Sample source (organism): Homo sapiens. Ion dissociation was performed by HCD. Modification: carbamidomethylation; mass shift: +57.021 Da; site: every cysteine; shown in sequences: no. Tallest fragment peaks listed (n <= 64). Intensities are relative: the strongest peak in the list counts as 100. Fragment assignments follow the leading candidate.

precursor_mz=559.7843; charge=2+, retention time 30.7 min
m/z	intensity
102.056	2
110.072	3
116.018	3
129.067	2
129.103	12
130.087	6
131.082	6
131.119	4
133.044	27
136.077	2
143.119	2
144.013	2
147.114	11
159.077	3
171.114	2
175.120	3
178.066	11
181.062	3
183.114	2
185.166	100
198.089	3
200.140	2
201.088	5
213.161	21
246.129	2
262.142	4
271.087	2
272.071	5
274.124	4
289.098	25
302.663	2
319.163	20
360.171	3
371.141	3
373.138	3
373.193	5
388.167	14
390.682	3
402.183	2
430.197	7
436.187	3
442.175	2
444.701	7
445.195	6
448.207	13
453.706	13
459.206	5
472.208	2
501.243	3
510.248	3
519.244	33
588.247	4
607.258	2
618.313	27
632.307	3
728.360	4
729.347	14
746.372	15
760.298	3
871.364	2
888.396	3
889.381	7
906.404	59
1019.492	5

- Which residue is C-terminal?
  Lysine, symbol K.

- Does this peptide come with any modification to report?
  No reportable modification.

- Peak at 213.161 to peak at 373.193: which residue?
  The match is cysteine (C) with carbamidomethylation: gap 160.032, residue mass 160.031.

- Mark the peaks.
  147.114 (y1); 262.142 (y2); 319.163 (y3); 448.207 (y4); 519.244 (y5); 618.313 (y6); 746.372 (y7); 906.404 (y8); 453.706 (y8(2+)); 1019.492 (y9); 510.248 (y9(2+)); 213.161 (b2); 373.193 (b3); 129.103 (y1-H2O); 130.087 (y1-NH3); 430.197 (y4-H2O); 728.360 (y7-H2O); 729.347 (y7-NH3); 888.396 (y8-H2O); 889.381 (y8-NH3); 444.701 (y8-H2O(2+)); 445.195 (y8-NH3(2+)); 185.166 (a2); 143.119 (internal-VA-CO); 171.114 (internal-VA); 201.088 (internal-AE); 246.129 (internal-IC-CO); 274.124 (internal-IC); 289.098 (internal-CQ); 373.138 (internal-AEGD); 388.167 (internal-CQV); 402.183 (internal-ICQ); 459.206 (internal-CQVA); 102.056 (imm. E); 133.044 (imm. C(cam))

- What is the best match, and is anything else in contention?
  VICQVAEGDK
Chance of being right: 99%

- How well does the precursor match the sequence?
  The error is +9.2 ppm, given a calculated m/z of 559.7792.